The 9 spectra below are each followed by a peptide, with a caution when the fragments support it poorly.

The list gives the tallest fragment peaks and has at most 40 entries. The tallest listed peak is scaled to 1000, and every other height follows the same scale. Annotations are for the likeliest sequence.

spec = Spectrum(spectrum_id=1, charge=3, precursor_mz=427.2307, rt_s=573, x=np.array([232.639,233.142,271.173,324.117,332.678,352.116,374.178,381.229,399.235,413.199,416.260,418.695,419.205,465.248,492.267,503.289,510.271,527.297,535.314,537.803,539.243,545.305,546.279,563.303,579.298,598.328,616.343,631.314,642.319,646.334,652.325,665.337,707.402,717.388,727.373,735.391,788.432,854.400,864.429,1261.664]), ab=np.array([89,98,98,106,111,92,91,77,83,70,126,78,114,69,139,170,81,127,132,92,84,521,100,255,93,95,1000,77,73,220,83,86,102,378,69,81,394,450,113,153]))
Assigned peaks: no assignments
Peptide: unknown

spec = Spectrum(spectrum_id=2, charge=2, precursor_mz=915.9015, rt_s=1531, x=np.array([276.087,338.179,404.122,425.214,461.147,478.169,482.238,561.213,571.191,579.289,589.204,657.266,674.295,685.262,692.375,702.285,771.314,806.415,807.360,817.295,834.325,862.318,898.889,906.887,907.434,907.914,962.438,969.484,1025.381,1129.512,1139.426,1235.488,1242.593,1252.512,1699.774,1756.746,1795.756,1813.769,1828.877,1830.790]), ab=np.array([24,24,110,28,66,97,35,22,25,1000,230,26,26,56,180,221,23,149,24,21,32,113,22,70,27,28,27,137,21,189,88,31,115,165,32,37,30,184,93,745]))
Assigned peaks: 338.179 y2 +YR, 425.214 y3 +S, 482.238 y4 +G, 579.289 y5 +P, 692.375 y6 +L, 806.415 y7 +N, 969.484 y8 +Y, 1129.512 y9 +C(+57.02), 1242.593 y10 +L, 807.360 y14^2, 404.122 b3 +(+57.02)-C(+57.02)GE, 461.147 b4 +G, 589.204 b5 +Q, 702.285 b6 +L, 862.318 b7 +C(+57.02), 1025.381 b8 +Y, 1139.426 b9 +N, 1252.512 b10 +L, 571.191 b5-H2O, 685.262 b6-NH3, 1235.488 b10-NH3, 561.213 a5, 674.295 a6, 834.325 a7, 906.887 precursor-H2O^2, 1830.790 precursor
Peptide: (+57.02)-C(+57.02)GEGQLC(+57.02)YNLPGSYR
Reliability: toss-up
Lower-ranked matches: C(+57.02)GE(+57.02)GQLC(+57.02)YNLPGSYR [long shot]
These differ only in where the modification sits.

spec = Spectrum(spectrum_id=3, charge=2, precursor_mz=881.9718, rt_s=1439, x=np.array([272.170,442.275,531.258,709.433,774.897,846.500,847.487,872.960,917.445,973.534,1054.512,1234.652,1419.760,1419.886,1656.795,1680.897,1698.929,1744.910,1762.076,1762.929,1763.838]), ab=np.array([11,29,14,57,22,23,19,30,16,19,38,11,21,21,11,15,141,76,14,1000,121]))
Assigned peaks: 272.170 y2 +PR, 442.275 y4 +GI, 709.433 y7 +PGL, 846.500 y8 +H, 1234.652 y11 +LM(+15.99)Q, 1419.760 y13 +GQ, 774.897 y14^2 +E, 917.445 b8, 1054.512 b9 +H, 872.960 precursor-H2O^2, 1762.929 precursor
Peptide: TLEGQLM(+15.99)QHPGLGIPR
Reliability: very likely
Lower-ranked matches: none close
Monoisotopic mass: 1761.9196 Da
Intensity explained: 74%

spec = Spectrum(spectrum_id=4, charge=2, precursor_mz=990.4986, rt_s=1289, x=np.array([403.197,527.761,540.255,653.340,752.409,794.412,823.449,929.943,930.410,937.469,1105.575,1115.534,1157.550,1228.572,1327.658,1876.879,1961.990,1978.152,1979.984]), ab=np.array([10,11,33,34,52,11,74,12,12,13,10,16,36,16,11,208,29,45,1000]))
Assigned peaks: 1157.550 y13, 1228.572 y14 +A, 1327.658 y15 +V, 403.197 b4, 540.255 b5 +H, 653.340 b6 +L, 752.409 b7 +V, 823.449 b8 +A, 1979.984 precursor
Peptide: PAYAHLVAPGEEGATGAGPSK
Reliability: very likely
Lower-ranked matches: none close
Monoisotopic mass: 1978.9749 Da
Intensity explained: 77%

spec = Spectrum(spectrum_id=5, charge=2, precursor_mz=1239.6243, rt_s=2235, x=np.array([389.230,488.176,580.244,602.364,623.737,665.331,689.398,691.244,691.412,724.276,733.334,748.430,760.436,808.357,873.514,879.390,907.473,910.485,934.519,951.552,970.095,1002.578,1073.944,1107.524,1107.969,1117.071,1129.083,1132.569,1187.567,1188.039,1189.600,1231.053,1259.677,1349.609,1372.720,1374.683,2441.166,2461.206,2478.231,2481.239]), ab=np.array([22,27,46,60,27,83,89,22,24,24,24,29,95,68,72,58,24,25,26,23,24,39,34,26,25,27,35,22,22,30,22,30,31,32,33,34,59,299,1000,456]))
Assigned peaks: 602.364 y5, 689.398 y6 +S, 760.436 y7 +A, 873.514 y8 +I, 1372.720 y12, 580.244 b4, 808.357 b6 +ID, 879.390 b7 +A, 1349.609 b11, 2478.231 precursor
Peptide: VFDW(+31.99)IDANLNEQQIASNTLVR
Reliability: long shot
Lower-ranked matches: none close

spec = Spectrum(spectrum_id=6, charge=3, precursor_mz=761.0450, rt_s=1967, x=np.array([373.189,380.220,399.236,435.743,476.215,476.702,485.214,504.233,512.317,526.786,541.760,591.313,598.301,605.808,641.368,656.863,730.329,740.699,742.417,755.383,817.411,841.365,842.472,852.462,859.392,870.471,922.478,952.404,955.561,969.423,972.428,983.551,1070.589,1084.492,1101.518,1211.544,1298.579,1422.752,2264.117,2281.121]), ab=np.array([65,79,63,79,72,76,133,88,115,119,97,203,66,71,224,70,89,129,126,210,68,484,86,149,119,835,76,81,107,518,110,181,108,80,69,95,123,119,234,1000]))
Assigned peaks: 870.471 y8, 435.743 y8^2, 983.551 y9 +L, 1070.589 y10 +S, 1211.544 b12, 1298.579 b13 +S, 852.462 y8-H2O, 526.786 y10-H2O^2, 591.313 y11-H2O^2, 2281.121 precursor
Peptide: (+27.99)-DSDPVLAGIGEESLHGDISTLK
Reliability: long shot
Lower-ranked matches: DS(+27.99)DPVLAGIGEESLHGDISTLK [long shot]
These differ only in where the modification sits.

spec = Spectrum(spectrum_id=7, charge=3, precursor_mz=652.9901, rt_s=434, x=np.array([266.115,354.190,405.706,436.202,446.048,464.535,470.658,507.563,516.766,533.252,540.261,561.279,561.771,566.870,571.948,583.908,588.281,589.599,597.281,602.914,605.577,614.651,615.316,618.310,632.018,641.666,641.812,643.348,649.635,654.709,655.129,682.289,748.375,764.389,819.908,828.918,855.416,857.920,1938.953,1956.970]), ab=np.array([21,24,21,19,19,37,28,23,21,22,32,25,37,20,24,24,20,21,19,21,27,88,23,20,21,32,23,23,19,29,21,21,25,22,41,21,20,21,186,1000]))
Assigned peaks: 764.389 y14^2, 828.918 y15^2 +E, 571.948 y16^3 +G, 614.651 y17^3 +K, 561.279 b10^2, 855.416 b16^2, 819.908 y15-H2O^2, 1956.970 precursor
Peptide: DKGEQGKPSH(+57.02)SETSLATK
Reliability: long shot
Lower-ranked matches: DKGEQGK(+57.02)PSHSETSLATK [long shot]; DK(+57.02)GEQGKPSHSETSLATK [long shot]
These differ only in where the modification sits.

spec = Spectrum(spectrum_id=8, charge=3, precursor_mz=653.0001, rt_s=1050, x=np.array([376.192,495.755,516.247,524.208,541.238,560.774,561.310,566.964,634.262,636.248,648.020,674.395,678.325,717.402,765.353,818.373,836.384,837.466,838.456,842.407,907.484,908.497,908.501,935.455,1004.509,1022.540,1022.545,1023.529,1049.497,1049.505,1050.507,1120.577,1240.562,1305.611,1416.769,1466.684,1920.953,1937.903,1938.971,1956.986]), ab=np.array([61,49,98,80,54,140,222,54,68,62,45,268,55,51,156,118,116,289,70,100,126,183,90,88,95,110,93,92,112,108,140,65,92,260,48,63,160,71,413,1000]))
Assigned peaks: 376.192 y3 +NSR, 561.310 y4 +K(+57.02), 674.395 y5 +L, 837.466 y6 +Y, 908.497 y7 +A, 1022.540 y8 +N, 717.402 y12^2, 524.208 b4, 765.353 b6 +QL, 836.384 b7 +A, 935.455 b8 +V, 1049.497 b9 +N, 560.774 b10^2 +A, 1004.509 y8-H2O, 1416.769 y12-NH3, 634.262 b5-H2O, 818.373 b7-H2O, 516.247 b9-H2O^2, 1956.986 precursor, 1050.507 b9+i
Peptide: EEQHQLAVNAYLK(+57.02)NSR
Reliability: likely
Lower-ranked matches: none close

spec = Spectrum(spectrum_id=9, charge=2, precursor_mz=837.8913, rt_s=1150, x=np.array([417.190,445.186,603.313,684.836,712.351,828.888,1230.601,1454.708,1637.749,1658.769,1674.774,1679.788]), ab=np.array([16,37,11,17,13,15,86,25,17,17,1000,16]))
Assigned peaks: 603.313 y5, 1230.601 y12, 1454.708 y14 +SH, 445.186 b4, 712.351 b7 +PGL, 417.190 a4, 828.888 precursor-H2O^2, 1674.774 precursor
Peptide: GYSHPGLGSSEEIEGR
Reliability: very likely
Lower-ranked matches: none close
Monoisotopic mass: 1673.7645 Da
Intensity explained: 95%

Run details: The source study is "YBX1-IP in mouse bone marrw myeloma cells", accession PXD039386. The sample comes from Mus musculus. Digestion of the proteins employed trypsin. Spectra from Q Exactive HF, fragmentation method CID.